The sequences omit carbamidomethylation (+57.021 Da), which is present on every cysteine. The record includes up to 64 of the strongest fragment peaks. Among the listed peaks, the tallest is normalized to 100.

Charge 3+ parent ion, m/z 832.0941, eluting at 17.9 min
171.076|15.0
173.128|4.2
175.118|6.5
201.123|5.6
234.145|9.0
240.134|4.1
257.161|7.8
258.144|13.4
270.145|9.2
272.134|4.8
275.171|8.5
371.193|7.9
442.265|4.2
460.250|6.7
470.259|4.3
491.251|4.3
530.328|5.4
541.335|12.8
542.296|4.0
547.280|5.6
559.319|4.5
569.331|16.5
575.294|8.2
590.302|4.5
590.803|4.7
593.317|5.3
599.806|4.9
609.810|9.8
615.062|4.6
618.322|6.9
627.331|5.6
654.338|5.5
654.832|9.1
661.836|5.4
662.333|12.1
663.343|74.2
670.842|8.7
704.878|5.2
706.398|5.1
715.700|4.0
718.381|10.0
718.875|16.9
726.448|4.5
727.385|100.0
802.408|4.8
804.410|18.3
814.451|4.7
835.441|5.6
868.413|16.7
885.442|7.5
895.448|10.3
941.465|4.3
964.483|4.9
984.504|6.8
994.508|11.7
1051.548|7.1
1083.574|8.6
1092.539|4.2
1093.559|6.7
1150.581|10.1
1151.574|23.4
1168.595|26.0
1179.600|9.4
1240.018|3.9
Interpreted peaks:
234.145 → y2+
964.483 → y9+
1092.539 → y10+
1179.600 → y11+
590.302 → y11++
1083.574 → y20++
201.123 → b2+
173.128 → a2+
590.803 → y11++ iso1
What it could be: {"ISQATAQIKNLM(ox)SQLGTKQ(deam)DSSK": 0.30, "VTITCRASQGIRNDLGWYQQK": 0.20}
The fragments do not clearly separate these candidates.
Observed mass: 2493.260 Da

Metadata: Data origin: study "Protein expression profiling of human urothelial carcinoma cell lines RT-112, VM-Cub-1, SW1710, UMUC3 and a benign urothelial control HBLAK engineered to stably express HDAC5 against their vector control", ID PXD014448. Biological source: Homo sapiens. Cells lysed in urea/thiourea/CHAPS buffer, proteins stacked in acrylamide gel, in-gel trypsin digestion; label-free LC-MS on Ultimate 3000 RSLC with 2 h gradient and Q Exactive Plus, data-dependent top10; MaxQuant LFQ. Experimental condition: strain: SW1710; material: cultured cells; genotype: empty vector control; health: urothelial carcinoma; medium: DMEM GlutaMAX with 10% fetal calf serum. The enzyme used for digestion was trypsin. Peptide fragmentation: HCD.